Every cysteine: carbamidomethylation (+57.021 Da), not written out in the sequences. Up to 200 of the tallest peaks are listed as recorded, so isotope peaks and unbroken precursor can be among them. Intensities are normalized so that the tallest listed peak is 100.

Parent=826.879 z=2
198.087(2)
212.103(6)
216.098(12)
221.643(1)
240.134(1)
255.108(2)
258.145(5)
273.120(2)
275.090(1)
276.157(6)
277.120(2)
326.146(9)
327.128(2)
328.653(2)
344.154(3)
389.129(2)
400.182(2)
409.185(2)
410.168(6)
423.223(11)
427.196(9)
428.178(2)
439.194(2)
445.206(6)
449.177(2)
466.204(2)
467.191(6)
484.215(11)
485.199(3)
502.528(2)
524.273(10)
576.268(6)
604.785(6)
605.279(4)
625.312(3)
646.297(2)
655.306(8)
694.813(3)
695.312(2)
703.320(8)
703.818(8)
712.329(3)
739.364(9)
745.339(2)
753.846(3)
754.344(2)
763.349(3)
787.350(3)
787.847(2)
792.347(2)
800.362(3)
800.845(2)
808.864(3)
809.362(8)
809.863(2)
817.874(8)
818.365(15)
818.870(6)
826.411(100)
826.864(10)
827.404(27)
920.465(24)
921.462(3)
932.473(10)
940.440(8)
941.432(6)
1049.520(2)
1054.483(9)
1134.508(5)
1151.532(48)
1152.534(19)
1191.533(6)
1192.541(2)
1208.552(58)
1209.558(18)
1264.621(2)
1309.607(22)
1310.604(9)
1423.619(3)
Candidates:
1. AGTNTGPNNSNTTFQ[Deamidated]K	firm
Modified residues: deamidation on Q15
Elemental formula: C67H105N21O28
Monoisotopic mass: 1651.7438 Da
Share of listed intensity explained: 61%
Cleavages seen: 11 of 15
Protein: Bcl-2-associated transcription factor 1 (BCLAF1, Q9NYF8)
Organism: Homo sapiens
Stretches of unproven order: A1-T3, N9-S10, Q15-K16
Annotation:
276.157: y(2) +Q[Deamidated]K
423.223: y(3) +F
524.273: y(4) +T
625.312: y(5) +T
739.364: y(6) +N
940.440: y(8) +NS
1054.483: y(9) +N
1151.532: y(10) +P
576.268: y(10)^2
1208.552: y(11) +G
604.785: y(11)^2
1309.607: y(12) +T
655.306: y(12)^2
712.329: y(13)^2 +N
344.154: b(4)
445.206: b(5) +T
258.145: y(2)-H2O
1134.508: y(10)-NH3
1191.533: y(11)-NH3
646.297: y(12)-H2O^2
703.320: y(13)-H2O^2
703.818: y(13)-NH3^2
753.846: y(14)-H2O^2
212.103: b(3)-H2O
326.146: b(4)-H2O
327.128: b(4)-NH3
427.196: b(5)-H2O
428.178: b(5)-NH3
484.215: b(6)-H2O
485.199: b(6)-NH3
809.362: b(9)-H2O
817.874: parent-H2O^2
818.365: parent-NH3^2
198.087: int. TN-H2O
216.098: int. TN
255.108: int. GTN-H2O
273.120: int. GTN
277.120: int. FQ[Deamidated]
754.344: y(14)-H2O^2 13C
818.870: parent-NH3^2 13C
1152.534: y(10) 13C
1192.541: y(11)-NH3 13C
1209.558: y(11) 13C
1310.604: y(12) 13C

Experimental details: The sample derives from Homo sapiens. Conditions of this sample: run type: fraction series; material: cell lysate tryptic digest; method: 2D SCX-RP UHPLC-MS/MS, long gradients; fraction: SCX 10 mM salt step. Ions fragmented via HCD.